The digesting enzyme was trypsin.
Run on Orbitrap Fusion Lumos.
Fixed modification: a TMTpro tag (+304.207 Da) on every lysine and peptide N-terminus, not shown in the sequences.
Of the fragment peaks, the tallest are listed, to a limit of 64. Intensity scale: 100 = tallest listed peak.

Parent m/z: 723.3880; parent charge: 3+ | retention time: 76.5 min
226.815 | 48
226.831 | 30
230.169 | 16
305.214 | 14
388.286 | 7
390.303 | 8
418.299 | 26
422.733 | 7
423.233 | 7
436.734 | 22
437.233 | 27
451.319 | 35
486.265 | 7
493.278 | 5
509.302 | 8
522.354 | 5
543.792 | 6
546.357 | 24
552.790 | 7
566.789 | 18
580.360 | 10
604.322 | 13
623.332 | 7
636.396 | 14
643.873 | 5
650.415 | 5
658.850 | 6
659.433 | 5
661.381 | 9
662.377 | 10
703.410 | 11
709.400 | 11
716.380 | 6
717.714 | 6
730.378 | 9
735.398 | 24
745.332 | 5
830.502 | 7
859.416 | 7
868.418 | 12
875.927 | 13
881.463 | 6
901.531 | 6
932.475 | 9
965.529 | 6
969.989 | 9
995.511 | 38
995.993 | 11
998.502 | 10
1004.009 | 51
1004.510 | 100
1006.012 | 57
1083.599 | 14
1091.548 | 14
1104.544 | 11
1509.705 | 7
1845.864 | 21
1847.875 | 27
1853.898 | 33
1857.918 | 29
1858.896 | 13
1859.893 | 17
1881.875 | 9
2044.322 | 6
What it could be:
1. IQIGNAYPFEEEK plus a sodium ion in place of a proton (+21.982 Da), site not determined	good
Protein match: Cell shape-determining protein MreB (mreB, Q6MR84)
Protein positions: 238-250
Interpreted peaks: 451.319 is y1+; 580.360 is y2+; 709.400 is y3+; 1104.544 is y6+; 1509.705 is y10+; 875.927 is y12++; 418.299 is b1+; 546.357 is b2+; 659.433 is b3+; 830.502 is b5+; 901.531 is b6+; 390.303 is a1+; 717.714 is parent-NH3+++; 305.214 is intact tag